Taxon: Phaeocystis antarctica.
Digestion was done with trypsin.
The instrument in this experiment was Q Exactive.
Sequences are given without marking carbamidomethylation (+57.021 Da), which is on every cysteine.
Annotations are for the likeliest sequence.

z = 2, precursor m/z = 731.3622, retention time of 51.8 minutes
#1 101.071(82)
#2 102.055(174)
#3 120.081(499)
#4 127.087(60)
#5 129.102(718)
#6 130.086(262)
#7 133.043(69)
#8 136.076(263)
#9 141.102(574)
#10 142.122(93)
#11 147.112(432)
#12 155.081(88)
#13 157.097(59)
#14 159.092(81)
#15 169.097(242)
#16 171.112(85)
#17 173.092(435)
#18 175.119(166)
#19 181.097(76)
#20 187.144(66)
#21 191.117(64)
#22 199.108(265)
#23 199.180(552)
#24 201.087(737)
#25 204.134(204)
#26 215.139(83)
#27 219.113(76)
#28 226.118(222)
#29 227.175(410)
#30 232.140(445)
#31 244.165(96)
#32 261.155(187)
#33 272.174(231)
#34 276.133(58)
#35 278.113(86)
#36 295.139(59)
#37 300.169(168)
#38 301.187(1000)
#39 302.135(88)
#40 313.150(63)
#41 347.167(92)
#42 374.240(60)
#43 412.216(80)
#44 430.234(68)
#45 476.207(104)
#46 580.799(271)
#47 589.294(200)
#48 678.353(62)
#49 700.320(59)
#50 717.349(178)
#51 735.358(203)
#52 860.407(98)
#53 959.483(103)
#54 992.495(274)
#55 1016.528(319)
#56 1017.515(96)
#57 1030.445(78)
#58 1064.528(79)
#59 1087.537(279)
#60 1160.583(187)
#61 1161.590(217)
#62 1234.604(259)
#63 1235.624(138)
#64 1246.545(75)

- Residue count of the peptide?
  15 residues long.

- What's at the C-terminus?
  The residue is lysine (K).

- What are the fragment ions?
  102.055 imm. E; 120.081 imm. F; 129.102 y1-H2O; 130.086 y1-NH3; 147.112 y1; 173.092 a2; 201.087 b2; 204.134 y2; 226.118 internal PAG; 301.187 y3; 302.135 b3; 313.150 internal PAGS; 412.216 y4-H2O; 430.234 y4; 580.799 y12²⁺; 678.353 y6; 717.349 y7-H2O; 735.358 y7; 992.495 y10; 1160.583 y12; 1161.590 y12 iso1

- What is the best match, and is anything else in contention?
  AETPAGSLGTFEPGK - 99%

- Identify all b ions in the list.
  b2 and b3.

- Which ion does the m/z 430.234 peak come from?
  At m/z 430.234 the ion is y4, which denotes the last 4 residues (EPGK), charge 1+.